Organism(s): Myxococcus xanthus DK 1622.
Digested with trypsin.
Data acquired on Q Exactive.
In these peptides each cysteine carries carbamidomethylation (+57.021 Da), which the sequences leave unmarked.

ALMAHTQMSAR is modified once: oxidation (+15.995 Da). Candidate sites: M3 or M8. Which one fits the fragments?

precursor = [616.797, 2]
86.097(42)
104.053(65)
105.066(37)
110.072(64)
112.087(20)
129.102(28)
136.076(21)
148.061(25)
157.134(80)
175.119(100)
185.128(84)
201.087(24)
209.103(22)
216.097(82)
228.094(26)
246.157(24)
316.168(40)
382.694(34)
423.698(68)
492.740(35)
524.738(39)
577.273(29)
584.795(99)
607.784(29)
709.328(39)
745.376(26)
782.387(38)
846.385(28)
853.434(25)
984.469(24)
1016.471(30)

site: M8 | peptide: ALMAHTQM[Oxidation]SAR. M8 fits b(3) at 316.168, y(7)²⁺ at 423.698 and y(6) at 709.328; the alternative, M3, fails to.

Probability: 99%
Annotation:
| m/z | ion |
|---|---|
| 86.097 | immonium L/I |
| 104.053 | immonium M |
| 110.072 | immonium H |
| 112.087 | immonium R-NH3 |
| 157.134 | a(2) |
| 175.119 | y(1) |
| 185.128 | b(2) |
| 209.103 | int. AH |
| 246.157 | y(2) |
| 316.168 | b(3) |
| 423.698 | y(7)²⁺ |
| 492.740 | y(9)-CH4SO²⁺ |
| 524.738 | y(9)²⁺ |
| 584.795 | precursor-CH4SO²⁺ |
| 709.328 | y(6) |
| 782.387 | y(7)-CH4SO |
| 846.385 | y(7) |
| 984.469 | y(9)-CH4SO |